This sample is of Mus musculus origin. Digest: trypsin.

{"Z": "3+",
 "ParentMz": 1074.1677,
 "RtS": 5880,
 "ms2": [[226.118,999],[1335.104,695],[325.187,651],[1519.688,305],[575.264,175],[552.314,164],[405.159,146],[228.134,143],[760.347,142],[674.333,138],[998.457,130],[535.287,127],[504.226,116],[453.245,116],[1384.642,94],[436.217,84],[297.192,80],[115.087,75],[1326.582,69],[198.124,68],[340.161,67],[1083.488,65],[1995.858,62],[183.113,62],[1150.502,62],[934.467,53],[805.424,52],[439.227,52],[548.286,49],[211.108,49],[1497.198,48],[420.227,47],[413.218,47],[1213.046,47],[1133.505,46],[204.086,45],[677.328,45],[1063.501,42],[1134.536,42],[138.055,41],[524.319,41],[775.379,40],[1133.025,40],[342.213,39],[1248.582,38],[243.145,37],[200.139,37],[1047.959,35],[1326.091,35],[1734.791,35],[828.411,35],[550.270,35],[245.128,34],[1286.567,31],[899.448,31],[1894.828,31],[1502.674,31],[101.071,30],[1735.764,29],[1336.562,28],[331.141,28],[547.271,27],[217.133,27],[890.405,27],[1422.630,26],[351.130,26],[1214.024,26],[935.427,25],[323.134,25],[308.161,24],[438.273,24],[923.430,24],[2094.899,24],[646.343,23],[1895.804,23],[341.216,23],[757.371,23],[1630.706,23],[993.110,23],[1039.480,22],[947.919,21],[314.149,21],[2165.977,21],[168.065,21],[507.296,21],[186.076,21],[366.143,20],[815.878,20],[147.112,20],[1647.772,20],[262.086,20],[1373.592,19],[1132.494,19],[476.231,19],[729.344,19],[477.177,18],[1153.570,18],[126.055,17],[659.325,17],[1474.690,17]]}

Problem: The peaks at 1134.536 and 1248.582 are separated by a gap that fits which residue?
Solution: gap=114.046; residue=asparagine (N); residue mass=114.043

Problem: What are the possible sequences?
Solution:
  LNPQVPFC[Carbamidomethyl]VAVTC[Carbamidomethyl]SQPC[Propionamide]NAEEKEQC[Carbamidomethyl]LK (confidence 90%)

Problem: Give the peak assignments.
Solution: 147.11 is y1, 420.23 is y3, 548.29 is y4, 677.33 is y5, 805.42 is y6, 934.47 is y7, 1063.50 is y8, 1134.54 is y9, 1248.58 is y10, 1422.63 is y11, 1519.69 is y12, 760.35 is y12²⁺, 1647.77 is y13, 1734.79 is y14, 1894.83 is y15, 947.92 is y15²⁺, 1995.86 is y16, 2094.90 is y17, 1047.96 is y17²⁺, 2165.98 is y18, 1083.49 is y18²⁺, 1133.03 is y19²⁺, 1213.05 is y20²⁺, 1286.57 is y21²⁺, 1335.10 is y22²⁺, 1384.64 is y23²⁺, 1497.20 is y25²⁺, 998.46 is y25³⁺, 228.13 is b2, 325.19 is b3, 453.25 is b4, 552.31 is b5, 659.33 is y5-H2O, 1502.67 is y12-NH3, 1630.71 is y13-NH3, 815.88 is y13-NH3²⁺, 1326.09 is y22-H2O²⁺, 1326.58 is y22-NH3²⁺, 211.11 is b2-NH3, 308.16 is b3-NH3, 436.22 is b4-NH3, 535.29 is b5-NH3, 200.14 is a2, 297.19 is a3, 524.32 is a5, 198.12 is int. PQ-CO, 217.13 is int. PF-CO, 226.12 is int. PQ, 245.13 is int. PF, 262.09 is int. TC[Carbamidomethyl], 331.14 is int. C[Carbamidomethyl]VA, 340.16 is int. NPQ, 405.16 is int. PFC[Carbamidomethyl], 439.23 is int. NPQV, 477.18 is int. TC[Carbamidomethyl]SQ, 504.23 is int. VPFC[Carbamidomethyl], 575.26 is int. PFC[Carbamidomethyl]VA, 674.33 is int. PFC[Carbamidomethyl]VAV, 729.34 is int. PQVPFC[Carbamidomethyl], 101.07 is immonium Q